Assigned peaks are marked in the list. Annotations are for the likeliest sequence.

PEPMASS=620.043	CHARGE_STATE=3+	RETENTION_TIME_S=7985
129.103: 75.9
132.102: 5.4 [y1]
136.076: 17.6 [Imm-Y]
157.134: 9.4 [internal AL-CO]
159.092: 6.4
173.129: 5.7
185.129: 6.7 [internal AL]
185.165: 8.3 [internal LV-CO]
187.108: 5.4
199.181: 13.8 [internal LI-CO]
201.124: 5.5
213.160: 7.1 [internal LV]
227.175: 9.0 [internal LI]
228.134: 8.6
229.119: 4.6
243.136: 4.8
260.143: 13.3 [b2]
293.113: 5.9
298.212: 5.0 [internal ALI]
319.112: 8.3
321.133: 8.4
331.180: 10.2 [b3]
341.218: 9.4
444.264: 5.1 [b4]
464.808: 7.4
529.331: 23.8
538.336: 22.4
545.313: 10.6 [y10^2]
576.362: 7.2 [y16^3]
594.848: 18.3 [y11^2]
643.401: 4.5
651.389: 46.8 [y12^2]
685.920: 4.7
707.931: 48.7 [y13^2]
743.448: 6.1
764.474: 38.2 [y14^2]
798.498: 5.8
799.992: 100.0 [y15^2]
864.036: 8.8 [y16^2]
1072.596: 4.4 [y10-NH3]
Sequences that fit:
#1 MKALILVGGYGTRLRPL (very high)
Monoisotopic mass: 1857.1022 Da; Explained intensity: 64%; Backbone bonds with an ion: 8 of 16; Measured neutral mass: 1857.107 Da; Residues whose order the peaks leave open: G8-P16

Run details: Sample from Homo sapiens. HLA peptides isolated from glioblastoma cell lines with or without decitabine treatment; LC-MS/MS on Q Exactive instruments. Sample details: material: glioblastoma cell line cells. Acquired with HCD fragmentation.